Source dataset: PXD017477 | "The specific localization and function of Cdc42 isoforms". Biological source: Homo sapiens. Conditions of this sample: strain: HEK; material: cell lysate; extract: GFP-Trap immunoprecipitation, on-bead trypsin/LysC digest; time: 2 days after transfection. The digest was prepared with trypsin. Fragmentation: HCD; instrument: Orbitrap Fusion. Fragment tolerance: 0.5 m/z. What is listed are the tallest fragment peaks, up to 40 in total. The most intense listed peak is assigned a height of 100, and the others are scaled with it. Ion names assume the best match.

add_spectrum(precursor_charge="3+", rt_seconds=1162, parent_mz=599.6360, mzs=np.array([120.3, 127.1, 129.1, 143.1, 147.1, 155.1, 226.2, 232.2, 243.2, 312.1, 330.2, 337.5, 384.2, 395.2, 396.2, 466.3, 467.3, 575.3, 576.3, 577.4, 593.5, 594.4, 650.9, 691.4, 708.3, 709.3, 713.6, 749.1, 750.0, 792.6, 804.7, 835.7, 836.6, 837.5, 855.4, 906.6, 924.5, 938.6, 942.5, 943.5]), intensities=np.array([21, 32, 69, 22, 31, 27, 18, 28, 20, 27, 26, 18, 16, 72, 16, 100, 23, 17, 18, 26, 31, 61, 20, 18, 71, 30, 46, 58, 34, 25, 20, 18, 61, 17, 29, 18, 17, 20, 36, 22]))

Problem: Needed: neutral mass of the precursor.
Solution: 1795.886 Da, i.e. (m/z − 1.00728) × 3.

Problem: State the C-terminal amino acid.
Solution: R = arginine.

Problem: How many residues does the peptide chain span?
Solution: It has 16 residues.

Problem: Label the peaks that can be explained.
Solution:
* 127.1 = a2+
* 155.1 = b2+
* 232.2 = y2+
* 384.2 = b4+
* 395.2 = y3+
* 396.2 = y3+ M+1
* 466.3 = y4+
* 467.3 = y4+ M+1
* 576.3 = y5-H2O+
* 594.4 = y5+
* 650.9 = y11++
* 691.4 = y6-NH3+
* 708.3 = y6+
* 709.3 = y6+ M+1
* 855.4 = y7+ or b8+
* 942.5 = y8+ or b9+

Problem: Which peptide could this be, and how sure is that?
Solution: GPQTLKETSFNQAYGR
Conf.: near certain

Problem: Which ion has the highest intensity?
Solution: m/z 466.3 corresponds to y4+, i.e. the last 4 residues (AYGR), charge 1+.

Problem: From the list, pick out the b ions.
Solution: b2 and b4.

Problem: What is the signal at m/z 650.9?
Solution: The identity of the m/z 650.9 peak is y11++: the last 11 residues (KETSFNQAYGR), charge 2+.